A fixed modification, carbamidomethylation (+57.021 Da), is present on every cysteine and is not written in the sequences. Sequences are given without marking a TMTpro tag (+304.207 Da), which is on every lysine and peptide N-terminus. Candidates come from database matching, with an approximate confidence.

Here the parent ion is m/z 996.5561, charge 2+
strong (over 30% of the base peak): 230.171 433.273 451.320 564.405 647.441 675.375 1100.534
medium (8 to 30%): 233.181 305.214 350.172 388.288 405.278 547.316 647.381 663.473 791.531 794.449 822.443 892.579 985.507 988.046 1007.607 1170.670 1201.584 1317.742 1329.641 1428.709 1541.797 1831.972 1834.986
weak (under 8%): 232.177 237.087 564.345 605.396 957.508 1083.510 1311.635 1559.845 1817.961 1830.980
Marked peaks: 451.320 y1 +K, 564.405 y2 +I, 663.473 y3 +V, 791.531 y4 +Q, 892.579 y5 +T, 1007.607 y6 +D, 1170.670 y7 +Y, 1317.742 y8 +F, 1559.845 y10 +NQ, 433.273 b1 +Q, 547.316 b2 +N, 675.375 b3 +Q, 822.443 b4 +F, 985.507 b5 +Y, 1100.534 b6 +D, 1201.584 b7 +T, 1329.641 b8 +Q, 1428.709 b9 +V, 1541.797 b10 +I, 1083.510 b6-NH3, 1311.635 b8-H2O, 405.278 a1, 647.381 a3, 794.449 a4, 957.508 a5, 988.046 prec-NH3++, 305.214 tag ion
Candidate peptides: {"QNQFYDTQVIK": "99%"}
Modifications: only the fixed ones
Molecular formula: C78[13C]14H144N18[15N]4O26
Mass error: +0.2 ppm
Share of listed intensity explained: 75%
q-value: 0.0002
From protein: Heterogeneous nuclear ribonucleoprotein U-like protein 1 (HNRNPUL1, Q9BUJ2)
Observed mass: 1991.098 Da
Order not shown by the fragments: none

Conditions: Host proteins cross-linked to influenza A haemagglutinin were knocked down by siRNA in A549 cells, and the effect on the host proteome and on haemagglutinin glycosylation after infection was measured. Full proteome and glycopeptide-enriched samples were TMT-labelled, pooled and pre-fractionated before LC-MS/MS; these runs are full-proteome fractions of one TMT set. Conditions of this sample: organism: Homo sapiens; influenza A virus; strain: A549; material: cells; fraction: F14. Protease used: trypsin. Fragmentation = HCD.